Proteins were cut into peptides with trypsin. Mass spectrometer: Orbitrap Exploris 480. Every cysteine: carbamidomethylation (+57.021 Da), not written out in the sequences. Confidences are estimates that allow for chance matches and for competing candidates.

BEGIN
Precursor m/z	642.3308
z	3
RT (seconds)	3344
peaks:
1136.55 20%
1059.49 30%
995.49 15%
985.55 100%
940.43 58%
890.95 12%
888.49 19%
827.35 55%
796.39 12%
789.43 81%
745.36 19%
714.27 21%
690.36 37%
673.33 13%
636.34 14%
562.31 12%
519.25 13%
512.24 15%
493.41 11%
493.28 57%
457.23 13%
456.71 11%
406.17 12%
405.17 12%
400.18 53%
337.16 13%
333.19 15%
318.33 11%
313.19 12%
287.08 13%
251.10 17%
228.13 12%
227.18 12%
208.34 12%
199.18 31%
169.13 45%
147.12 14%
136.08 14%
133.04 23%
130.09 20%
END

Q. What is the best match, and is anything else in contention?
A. GSCSAGHGILPVVQQTWK
Estimated confidence: near certain

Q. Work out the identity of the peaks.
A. 985.55 -> y8, 789.43 -> y6, 940.43 -> b10, 493.28 -> y8²⁺, 827.35 -> b9, 690.36 -> y5, 199.18 -> int IL-CO, 133.04 -> imm. C(cam), 714.27 -> b8, 1136.55 -> b12, 130.09 -> y1-NH3, 888.49 -> y7, 333.19 -> y2, 147.12 -> y1, 287.08 -> b3-H2O, 519.25 -> b11²⁺, 673.33 -> y5-NH3, 228.13 -> int VQ, 562.31 -> y4, 405.17 -> b9-H2O²⁺, 890.95 -> y16²⁺, 227.18 -> int IL